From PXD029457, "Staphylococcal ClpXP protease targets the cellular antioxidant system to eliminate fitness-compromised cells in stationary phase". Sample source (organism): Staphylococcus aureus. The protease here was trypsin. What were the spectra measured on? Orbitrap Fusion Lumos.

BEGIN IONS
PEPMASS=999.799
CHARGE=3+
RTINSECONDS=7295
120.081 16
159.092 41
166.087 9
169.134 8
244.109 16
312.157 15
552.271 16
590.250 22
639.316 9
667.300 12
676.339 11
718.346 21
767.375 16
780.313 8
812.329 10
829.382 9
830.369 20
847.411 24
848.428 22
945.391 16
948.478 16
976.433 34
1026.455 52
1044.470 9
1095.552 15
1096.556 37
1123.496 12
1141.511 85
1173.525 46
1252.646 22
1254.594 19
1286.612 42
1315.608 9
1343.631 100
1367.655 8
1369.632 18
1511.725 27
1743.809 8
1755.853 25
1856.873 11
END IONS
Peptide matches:
1. TIHEGTGAGSDFLGWVDLPVDYDKEEF - 99%
Formula: C136H193N31O46; Calculated monoisotopic mass: 2996.3716 Da; Cleavages seen: 15 of 26; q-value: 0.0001; From protein: Glucose-6-phosphate isomerase (pgi, P64194); Residues: 33-59; Neutral mass: 2996.375 Da; Order not fixed by the main ion series: T1-T6, G7-A8, G9-D11, W15-V16, K24-E26
Peak labels: F immonium = 120.081 | W immonium = 159.092 | y1 = 166.087 | int(GW) = 244.109 | int(PVD) = 312.157 | y4 = 552.271 | int(PVDYD) = 590.250 | b6 = 639.316 | y5 = 667.300 | int(PVDYDK) = 718.346 | b8 = 767.375 | y6 = 830.369 | y7 = 945.391 | b11 = 1026.455 | y8 = 1044.470 | y9-H2O = 1123.496 | y9 = 1141.511 | b12 = 1173.525 | y10 = 1254.594 | b13 = 1286.612 | b14 = 1343.631 | y11 = 1369.632 | b17 = 1743.809